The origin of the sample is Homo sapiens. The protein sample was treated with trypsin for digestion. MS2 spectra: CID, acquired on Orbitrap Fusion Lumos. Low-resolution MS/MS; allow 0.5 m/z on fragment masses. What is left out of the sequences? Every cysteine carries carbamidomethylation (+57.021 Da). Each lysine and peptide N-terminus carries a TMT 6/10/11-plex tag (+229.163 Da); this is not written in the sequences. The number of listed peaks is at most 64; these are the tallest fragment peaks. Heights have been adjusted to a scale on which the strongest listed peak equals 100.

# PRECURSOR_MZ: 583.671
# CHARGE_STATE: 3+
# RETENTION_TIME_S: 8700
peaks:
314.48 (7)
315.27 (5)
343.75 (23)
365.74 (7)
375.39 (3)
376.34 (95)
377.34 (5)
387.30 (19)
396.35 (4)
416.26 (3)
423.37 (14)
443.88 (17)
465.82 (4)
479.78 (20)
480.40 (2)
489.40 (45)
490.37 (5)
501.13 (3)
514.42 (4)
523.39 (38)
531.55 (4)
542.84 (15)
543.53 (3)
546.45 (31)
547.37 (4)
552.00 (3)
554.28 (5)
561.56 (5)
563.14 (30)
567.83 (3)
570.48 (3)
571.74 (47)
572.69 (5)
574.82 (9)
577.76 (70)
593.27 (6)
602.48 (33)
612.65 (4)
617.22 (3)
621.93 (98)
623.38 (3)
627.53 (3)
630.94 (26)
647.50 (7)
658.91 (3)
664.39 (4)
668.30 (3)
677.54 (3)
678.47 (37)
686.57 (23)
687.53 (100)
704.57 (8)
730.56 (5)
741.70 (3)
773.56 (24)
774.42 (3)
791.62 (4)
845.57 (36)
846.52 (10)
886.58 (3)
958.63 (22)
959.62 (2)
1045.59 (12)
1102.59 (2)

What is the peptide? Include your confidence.
- LNCLDISGTGLK | secure

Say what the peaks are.
y1	376.34
y2	489.40
y3	546.45
y4	647.50
y5	704.57
y6	791.62
y6++	396.35
b4	730.56
b5	845.57
b5++	423.37
b6	958.63
b6++	479.78
b7	1045.59
b7++	523.39
b8	1102.59
b8++	552.00
b9++	602.48
b10++	630.94
b11++	687.53
y5-H2O	686.57
y6-H2O	773.56
y6-H2O++	387.30
y7-H2O	886.58
y7-H2O++	443.88
b8-H2O++	542.84
b10-H2O++	621.93
b11-H2O++	678.47
p-H2O+++	577.76
y1 13C	377.34
y2 13C	490.37
y3 13C	547.37
y6-H2O 13C	774.42
b5 13C	846.52
b6 13C	959.62

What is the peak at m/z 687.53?
The peak at m/z 687.53 is the ion b11++, which here means the first 11 residues (LNCLDISGTGL), charge 2+.

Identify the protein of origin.
Leucine-rich repeat-containing protein 42 (LRRC42, Q9Y546), residues 260 to 271.